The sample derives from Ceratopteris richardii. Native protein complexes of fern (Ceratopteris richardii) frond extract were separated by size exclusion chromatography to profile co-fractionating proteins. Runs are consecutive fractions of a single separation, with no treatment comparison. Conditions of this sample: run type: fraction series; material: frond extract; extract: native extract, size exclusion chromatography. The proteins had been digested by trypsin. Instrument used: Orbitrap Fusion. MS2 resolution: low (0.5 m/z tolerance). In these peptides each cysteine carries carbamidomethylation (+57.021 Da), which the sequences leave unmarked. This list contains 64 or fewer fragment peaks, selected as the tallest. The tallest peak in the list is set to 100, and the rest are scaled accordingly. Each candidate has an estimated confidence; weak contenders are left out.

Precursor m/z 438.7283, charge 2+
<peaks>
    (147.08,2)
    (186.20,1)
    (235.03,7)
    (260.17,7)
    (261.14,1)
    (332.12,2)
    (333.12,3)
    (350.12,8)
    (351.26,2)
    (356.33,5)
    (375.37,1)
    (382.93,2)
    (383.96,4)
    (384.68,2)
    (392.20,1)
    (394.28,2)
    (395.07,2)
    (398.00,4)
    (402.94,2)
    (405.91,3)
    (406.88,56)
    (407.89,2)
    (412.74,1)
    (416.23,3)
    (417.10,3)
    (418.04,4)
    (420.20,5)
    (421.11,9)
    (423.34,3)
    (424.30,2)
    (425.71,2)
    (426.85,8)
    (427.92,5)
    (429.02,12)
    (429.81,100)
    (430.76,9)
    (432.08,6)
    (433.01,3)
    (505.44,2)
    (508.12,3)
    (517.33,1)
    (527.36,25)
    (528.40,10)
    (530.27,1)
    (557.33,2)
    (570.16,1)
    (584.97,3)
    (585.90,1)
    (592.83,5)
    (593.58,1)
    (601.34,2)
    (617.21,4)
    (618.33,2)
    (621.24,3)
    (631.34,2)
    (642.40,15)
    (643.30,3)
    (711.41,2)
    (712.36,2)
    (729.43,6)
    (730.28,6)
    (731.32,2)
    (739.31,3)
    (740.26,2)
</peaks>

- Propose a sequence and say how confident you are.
  1) M[+15.9949]SDPGLIK - 99%

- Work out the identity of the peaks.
  y_1 at 147.08; y_2 at 260.17; y_5 at 527.36; y_6 at 642.40; y_7 at 729.43; b_2 at 235.03; b_3 at 350.12; b_6 at 617.21; b_7 at 730.28; p-H2O^2 at 429.81; b_3 M+1 at 351.26; y_5 M+1 at 528.40; b_6 M+1 at 618.33; y_6 M+1 at 643.30; b_7 M+1 at 731.32

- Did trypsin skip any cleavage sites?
  The peptide contains none.

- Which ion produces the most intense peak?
  The peak at m/z 429.81 comes from p-H2O^2, that is, the whole peptide after loss of water.

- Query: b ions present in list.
  b2, b3, b6 and b7.